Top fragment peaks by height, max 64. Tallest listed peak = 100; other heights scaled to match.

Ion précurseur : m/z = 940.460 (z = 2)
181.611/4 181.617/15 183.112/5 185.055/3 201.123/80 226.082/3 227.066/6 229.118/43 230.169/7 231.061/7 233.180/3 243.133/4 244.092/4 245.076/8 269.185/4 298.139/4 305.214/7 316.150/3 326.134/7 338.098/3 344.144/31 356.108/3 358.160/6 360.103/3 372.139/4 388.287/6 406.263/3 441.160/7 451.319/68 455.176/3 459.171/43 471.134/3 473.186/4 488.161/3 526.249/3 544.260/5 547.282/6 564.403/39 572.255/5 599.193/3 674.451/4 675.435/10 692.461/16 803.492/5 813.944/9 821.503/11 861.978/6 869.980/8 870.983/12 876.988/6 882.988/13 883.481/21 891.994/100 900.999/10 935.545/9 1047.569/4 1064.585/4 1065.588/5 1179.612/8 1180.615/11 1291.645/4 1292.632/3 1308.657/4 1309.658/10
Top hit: DLDDIEDENEQLK(+304.21)
Estimated confidence: 0.99
Chemical formula: C72[13C]7H127N17[15N]2O33 | Calculated mass: 1878.9019 Da | Explained intensity: 62% | Cleavages seen: 11 of 12 | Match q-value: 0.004 | Protein: PRKC apoptosis WT1 regulator protein (PAWR, Q96IZ0) | Protein's organism: Homo sapiens | Order not shown by the fragments: D1-L2
Ion assignments: 201.123 = a2 | 226.082 = EN-18 internal | 227.066 = ED-18 internal | 229.118 = b2 | 231.061 = DD internal | 243.133 = IE internal | 244.092 = EN internal | 245.076 = ED internal | 305.214 = intact tag | 316.150 = a3 | 326.134 = b3-18 | 344.144 = b3 | 358.160 = DIE internal | 441.160 = b4-18 | 451.319 = y1 | 459.171 = b4 | 473.186 = DDIE internal | 488.161 = EDEN internal | 544.260 = a5 | 564.403 = y2 | 572.255 = b5 | 674.451 = y3-18 | 675.435 = y3-17 | 692.461 = y3 | 803.492 = y4-18 | 821.503 = y4 | 935.545 = y5 | 1047.569 = y6-17 | 1064.585 = y6 | 1065.588 = y6+i | 1179.612 = y7 | 1180.615 = y7+i | 1308.657 = y8

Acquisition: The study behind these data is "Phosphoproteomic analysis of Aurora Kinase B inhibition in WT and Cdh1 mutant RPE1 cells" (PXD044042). The sample comes from Homo sapiens. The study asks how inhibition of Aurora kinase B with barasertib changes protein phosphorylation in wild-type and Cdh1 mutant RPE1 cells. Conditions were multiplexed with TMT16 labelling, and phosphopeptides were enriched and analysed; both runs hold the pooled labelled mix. Conditions of this sample: strain: RPE1; material: cells; tmt mix: wild type and Cdh1 mutant, barasertib and untreated. Digest: trypsin. Fragmentation by HCD; spectra measured on Orbitrap Eclipse.